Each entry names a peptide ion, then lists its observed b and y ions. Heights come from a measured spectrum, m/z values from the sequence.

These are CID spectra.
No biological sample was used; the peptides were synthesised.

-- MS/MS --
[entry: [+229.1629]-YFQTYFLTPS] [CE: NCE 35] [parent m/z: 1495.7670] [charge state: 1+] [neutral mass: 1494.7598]
540.302:0.02 [b2+];
668.361:0.07 [b3+];
769.408:0.11 [b4+];
932.472:0.26 [b5+];
1079.540:0.48 [b6+];
1192.624:0.72 [b7+];
1293.672:1.00 [b8+]

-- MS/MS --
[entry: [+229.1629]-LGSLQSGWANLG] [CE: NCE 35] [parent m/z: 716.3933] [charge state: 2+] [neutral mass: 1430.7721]
343.254:0.29 [b1+];
374.203:0.29 [y4+];
600.392:0.29 [b4+];
617.304:0.14 [y6+];
704.336:0.29 [y7+];
728.450:0.71 [b5+];
815.482:0.29 [b6+];
872.504:0.29 [b7+];
1058.583:1.00 [b8+];
1129.620:0.43 [b9+];
1243.663:0.14 [b10+]

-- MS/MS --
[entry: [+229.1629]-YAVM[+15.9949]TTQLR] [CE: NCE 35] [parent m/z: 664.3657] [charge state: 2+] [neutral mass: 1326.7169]
288.203:0.09 [y2+];
393.234:0.84 [b1+];
416.262:0.19 [y3+];
432.734:0.02 [y7++];
464.271:0.86 [b2+];
517.309:0.23 [y4+];
563.339:1.00 [b3+];
618.357:0.43 [y5+];
710.374:0.27 [b4+];
765.392:0.28 [y6+];
811.422:0.20 [b5+];
864.461:0.34 [y7+];
912.470:0.20 [b6+];
935.498:0.63 [y8+];
1040.528:0.28 [b7+];
1153.612:0.31 [b8+]

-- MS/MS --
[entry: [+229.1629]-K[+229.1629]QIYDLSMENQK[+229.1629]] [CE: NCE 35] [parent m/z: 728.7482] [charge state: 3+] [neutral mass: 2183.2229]
294.218:0.02 [b1++];
358.247:0.09 [b2++];
376.276:0.14 [y1+];
414.789:0.13 [b3++];
496.321:0.10 [b4++];
504.334:0.13 [y2+];
553.834:1.00 [b5++];
587.428:0.02 [b1+];
597.305:0.01 [y8++];
610.376:0.33 [b6++];
618.377:0.23 [y3+];
653.892:0.41 [b7++];
678.837:0.01 [y9++];
715.487:0.02 [b2+];
719.412:0.12 [b8++];
747.420:0.21 [y4+];
783.934:0.39 [b9++];
828.571:0.03 [b3+];
840.955:0.16 [b10++];
878.460:0.14 [y5+];
904.984:0.17 [b11++];
965.492:0.19 [y6+];
991.634:0.01 [b4+];
1078.576:0.25 [y7+];
1106.661:0.05 [b5+];
1193.603:0.03 [y8+];
1219.745:0.02 [b6+];
1306.777:0.02 [b7+];
1356.667:0.03 [y9+]

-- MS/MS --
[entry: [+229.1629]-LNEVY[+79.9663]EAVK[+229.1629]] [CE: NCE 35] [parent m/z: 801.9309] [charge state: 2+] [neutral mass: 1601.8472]
343.254:0.41 [b1+];
376.276:1.00 [y1+];
457.297:0.32 [b2+];
459.730:0.03 [y5++];
475.344:0.35 [y2+];
546.381:0.48 [y3+];
586.340:0.77 [b3+];
675.424:0.20 [y4+];
685.408:0.42 [b4+];
918.453:0.39 [y5+];
928.438:0.22 [b5+];
1017.522:0.52 [y6+];
1057.480:0.45 [b6+];
1128.518:0.88 [b7+];
1146.565:0.04 [y7+];
1227.586:0.77 [b8+];
1260.607:0.50 [y8+]

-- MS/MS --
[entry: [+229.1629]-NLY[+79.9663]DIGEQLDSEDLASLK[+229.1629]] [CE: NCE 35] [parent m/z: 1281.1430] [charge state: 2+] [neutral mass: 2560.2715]
376.276:0.33 [y1+];
457.297:0.14 [b2+];
489.360:0.22 [y2+];
576.392:0.22 [y3+];
603.824:0.09 [y9++];
647.429:0.19 [y4+];
660.366:0.02 [y10++];
700.327:0.34 [b3+];
724.396:0.07 [y11++];
760.513:0.43 [y5+];
788.917:0.10 [y12++];
815.354:0.69 [b4+];
817.428:0.17 [y13++];
875.540:0.16 [y6+];
928.438:0.40 [b5+];
931.483:0.07 [y15++];
985.459:0.12 [b6+];
1004.583:0.15 [y7+];
1052.998:0.12 [y16++];
1091.615:1.00 [y8+];
1109.540:0.17 [y17++];
1114.502:0.39 [b7+];
1206.641:0.77 [y9+];
1242.561:0.72 [b8+];
1319.726:0.33 [y10+];
1355.645:0.31 [b9+];
1447.784:0.18 [y11+];
1470.672:0.75 [b10+];
1557.703:0.08 [b11+];
1576.827:0.14 [y12+];
1633.848:0.38 [y13+];
1686.746:0.10 [b12+];
1746.932:0.45 [y14+];
1801.773:0.33 [b13+];
1861.959:0.06 [y15+];
1914.857:0.12 [b14+];
1985.894:0.11 [b15+]

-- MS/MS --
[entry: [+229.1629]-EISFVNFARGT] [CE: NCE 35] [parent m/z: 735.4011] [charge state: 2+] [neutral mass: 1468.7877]
333.188:0.03 [y3+];
359.213:0.48 [b1+];
404.225:0.07 [y4+];
472.297:0.28 [b2+];
551.294:0.07 [y5+];
559.329:0.22 [b3+];
647.361:1.00 [b9++];
665.337:0.22 [y6+];
675.872:0.48 [b10++];
706.397:0.55 [b4+];
764.405:0.19 [y7+];
805.466:0.38 [b5+];
911.473:0.24 [y8+];
919.509:0.52 [b6+];
998.505:0.76 [y9+];
1066.577:0.22 [b7+];
1111.589:0.66 [y10+];
1137.614:0.26 [b8+]

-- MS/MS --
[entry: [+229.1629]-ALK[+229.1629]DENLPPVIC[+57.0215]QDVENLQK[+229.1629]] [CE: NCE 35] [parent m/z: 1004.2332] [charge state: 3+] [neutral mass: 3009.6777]
376.276:0.12 [y1+];
386.278:0.02 [b3++];
443.792:0.14 [b4++];
504.334:0.10 [y2+];
508.313:0.10 [b5++];
565.335:0.16 [b6++];
601.833:0.02 [y8++];
617.418:0.07 [y3+];
621.877:0.32 [b7++];
670.403:0.26 [b8++];
681.848:0.02 [y9++];
718.929:0.04 [b9++];
731.461:0.17 [y4+];
738.390:0.02 [y10++];
768.464:0.40 [b10++];
771.549:0.03 [b3+];
825.006:0.34 [b11++];
836.451:0.01 [y12++];
860.504:0.15 [y5+];
884.977:1.00 [y13++];
886.576:0.17 [b4+];
905.021:0.10 [b12++];
941.519:0.03 [y14++];
959.572:0.17 [y6+];
969.050:0.11 [b13++];
1015.619:0.02 [b5+];
1026.564:0.22 [b14++];
1063.062:0.03 [y16++];
1074.599:0.12 [y7+];
1076.098:0.09 [b15++];
1120.575:0.02 [y17++];
1129.662:0.11 [b6+];
1140.619:0.08 [b16++];
1197.641:0.05 [b17++];
1202.658:0.08 [y8+];
1242.746:0.63 [b7+];
1254.183:0.19 [b18++];
1299.204:0.02 [y18++];
1318.212:0.09 [b19++];
1339.799:0.02 [b8+];
1355.746:0.02 [y19++];
1362.688:0.20 [y9+];
1475.773:0.16 [y10+];
1535.920:0.03 [b10+];
1574.841:0.01 [y11+];
1649.004:0.05 [b11+];
1671.894:0.05 [y12+];
1768.947:0.10 [y13+]

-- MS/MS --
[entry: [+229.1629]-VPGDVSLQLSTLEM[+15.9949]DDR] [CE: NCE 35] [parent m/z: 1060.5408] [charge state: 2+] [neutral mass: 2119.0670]
329.239:0.32 [b1+];
405.173:0.01 [y3+];
552.208:0.07 [y4+];
598.340:0.53 [b4+];
681.251:0.05 [y5+];
697.408:0.11 [b5+];
784.440:0.05 [b6+];
794.335:0.03 [y6+];
895.383:0.04 [y7+];
896.425:0.45 [y16++];
897.524:0.10 [b7+];
982.415:0.16 [y8+];
1025.583:0.09 [b8+];
1095.499:0.08 [y9+];
1138.667:0.08 [b9+];
1223.557:0.10 [y10+];
1225.699:0.03 [b10+];
1326.747:0.03 [b11+];
1336.641:0.04 [y11+];
1423.673:0.13 [y12+];
1439.831:0.04 [b12+];
1522.742:0.45 [y13+];
1568.873:0.10 [b13+];
1637.769:0.03 [y14+];
1694.790:0.03 [y15+];
1791.843:1.00 [y16+];
1830.936:0.12 [b15+];
1945.963:0.15 [b16+]

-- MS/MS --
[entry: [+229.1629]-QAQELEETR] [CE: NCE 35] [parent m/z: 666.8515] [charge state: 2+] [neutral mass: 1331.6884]
276.167:0.67 [y2+];
358.229:0.21 [b1+];
388.693:0.01 [y6++];
405.209:0.16 [y3+];
429.266:0.11 [b2+];
534.252:0.06 [y4+];
557.324:0.16 [b3+];
647.336:0.30 [y5+];
686.367:0.36 [b4+];
776.378:0.08 [y6+];
799.451:0.22 [b5+];
904.437:0.10 [y7+];
928.494:0.49 [b6+];
975.474:0.36 [y8+];
1057.536:1.00 [b7+];
1158.584:0.12 [b8+]

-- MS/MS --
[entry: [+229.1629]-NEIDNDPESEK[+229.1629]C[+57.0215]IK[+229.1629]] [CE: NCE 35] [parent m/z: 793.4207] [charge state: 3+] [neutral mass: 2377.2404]
376.276:0.03 [y1+];
473.256:0.03 [b2+];
503.828:0.05 [y4++];
568.349:0.01 [y5++];
586.340:0.02 [b3+];
611.865:0.08 [y6++];
649.390:0.02 [y3+];
701.367:0.13 [b4+];
724.913:1.00 [y8++];
782.426:0.02 [y9++];
815.410:0.01 [b5+];
839.448:0.13 [y10++];
865.436:0.02 [b11++];
896.961:0.03 [y11++];
930.437:0.49 [b6+];
945.451:0.02 [b12++];
953.503:0.04 [y12++];
1001.993:0.03 [b13++];
1018.025:0.02 [y13++];
1156.532:0.02 [b8+]

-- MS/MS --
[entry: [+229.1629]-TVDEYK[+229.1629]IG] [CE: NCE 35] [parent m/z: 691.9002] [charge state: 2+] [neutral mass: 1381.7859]
331.218:0.13 [b1+];
430.286:0.10 [b2+];
526.795:0.01 [y7++];
545.313:0.94 [b3+];
546.381:0.24 [y3+];
597.842:1.00 [b6++];
654.384:0.47 [b7++];
674.356:0.24 [b4+];
709.445:0.23 [y4+];
837.419:0.12 [b5+];
838.487:0.85 [y5+];
953.514:0.21 [y6+];
1052.583:0.19 [y7+]

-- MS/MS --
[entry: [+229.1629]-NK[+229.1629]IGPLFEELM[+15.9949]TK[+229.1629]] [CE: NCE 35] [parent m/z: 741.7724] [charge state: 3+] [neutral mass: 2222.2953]
351.239:0.08 [b2++];
376.276:0.17 [y1+];
407.781:0.17 [b3++];
436.292:0.08 [b4++];
477.323:0.42 [y2+];
541.360:0.42 [b6++];
614.895:0.58 [b7++];
624.359:0.25 [y3+];
679.416:0.67 [b8++];
800.479:1.00 [b10++];
814.555:0.08 [b3+];
866.485:0.17 [y5+];
871.577:0.08 [b4+];
873.997:0.25 [b11++];
995.528:0.17 [y6+]